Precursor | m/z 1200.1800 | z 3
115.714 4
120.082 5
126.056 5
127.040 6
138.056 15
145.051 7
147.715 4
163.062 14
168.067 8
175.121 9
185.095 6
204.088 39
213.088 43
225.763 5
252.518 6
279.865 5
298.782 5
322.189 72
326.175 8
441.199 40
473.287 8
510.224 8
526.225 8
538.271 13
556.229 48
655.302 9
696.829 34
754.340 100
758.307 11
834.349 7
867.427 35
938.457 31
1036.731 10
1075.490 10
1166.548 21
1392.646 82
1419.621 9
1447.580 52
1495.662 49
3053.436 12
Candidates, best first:
1. [Acetyl]-IC[Carbamidomethyl]KDDFDNDNIPDIDDVC[Carbamidomethyl]PENNAISETDFR: 90%
Modifications: acetylation on the N-terminus, carbamidomethylation on C2 and carbamidomethylation on C18
Molecular formula: C149H224N40O60S2
Intensity explained: 65%
Cleavages seen: 8 of 29
Source protein: Thrombospondin-2 (THBS2, P35442)
Precursor neutral mass: 3597.518 Da
Residues whose order the peaks leave open: I1-C18, P19-E20, S25-E26, T27-D28
Ion assignments:
imm. F 120.082
y1 175.121
internal PD-CO 185.095
internal PD 213.088
y2 322.189
internal IPD 326.175
internal PDID 441.199
internal PENNA 526.225
y4 538.271
internal PDIDD 556.229
internal PDIDDV 655.302
y12^2 696.829
y6 754.340
y7 867.427
y8 938.457
y10 1166.548
y12 1392.646

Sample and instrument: Biological source: Homo sapiens. For these spectra the fragmentation method was HCD.